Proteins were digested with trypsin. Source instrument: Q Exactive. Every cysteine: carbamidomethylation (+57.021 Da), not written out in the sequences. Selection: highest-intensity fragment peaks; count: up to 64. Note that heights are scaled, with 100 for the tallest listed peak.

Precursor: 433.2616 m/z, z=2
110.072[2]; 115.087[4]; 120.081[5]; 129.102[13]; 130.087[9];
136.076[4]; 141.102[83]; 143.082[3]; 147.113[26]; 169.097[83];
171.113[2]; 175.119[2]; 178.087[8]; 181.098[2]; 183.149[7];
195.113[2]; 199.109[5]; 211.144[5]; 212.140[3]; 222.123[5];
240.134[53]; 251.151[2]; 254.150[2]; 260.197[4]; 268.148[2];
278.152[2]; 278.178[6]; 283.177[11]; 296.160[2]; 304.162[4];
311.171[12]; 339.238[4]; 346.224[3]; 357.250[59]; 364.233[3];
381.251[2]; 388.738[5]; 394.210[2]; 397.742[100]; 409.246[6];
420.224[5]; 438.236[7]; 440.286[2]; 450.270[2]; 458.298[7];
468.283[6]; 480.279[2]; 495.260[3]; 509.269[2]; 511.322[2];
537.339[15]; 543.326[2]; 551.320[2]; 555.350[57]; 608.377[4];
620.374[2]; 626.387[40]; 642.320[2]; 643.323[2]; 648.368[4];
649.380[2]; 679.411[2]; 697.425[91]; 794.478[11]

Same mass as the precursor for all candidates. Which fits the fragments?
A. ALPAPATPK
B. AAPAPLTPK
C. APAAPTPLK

C fits best. Matching the b and y ions to the spectrum gives 4 for A, 10 for B and 14 for C.

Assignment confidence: very strong, 99%
Peak assignments:
- 115.087: int(AA-CO)
- 129.102: y1-H2O
- 130.087: y1-NH3
- 141.102: a2
- 143.082: int(AA)
- 147.113: y1
- 169.097: b2
- 171.113: int(PT-CO)
- 181.098: int(PT-H2O)
- 183.149: int(PL-CO)
- 199.109: int(PT)
- 211.144: int(PL)
- 212.140: a3
- 222.123: b3-H2O
- 240.134: b3
- 260.197: y2
- 278.152: int(PTP-H2O)
- 278.178: y5 2+
- 283.177: a4
- 296.160: int(PTP)
- 311.171: b4
- 339.238: y3-H2O
- 357.250: y3
- 388.738: y8-H2O 2+
- 397.742: y8 2+
- 409.246: int(PTPL)
- 438.236: int(PAAPT)
- 440.286: y4-H2O
- 458.298: y4
- 509.269: b6
- 537.339: y5-H2O
- 555.350: y5
- 608.377: y6-H2O
- 626.387: y6
- 679.411: y7-H2O
- 697.425: y7
- 794.478: y8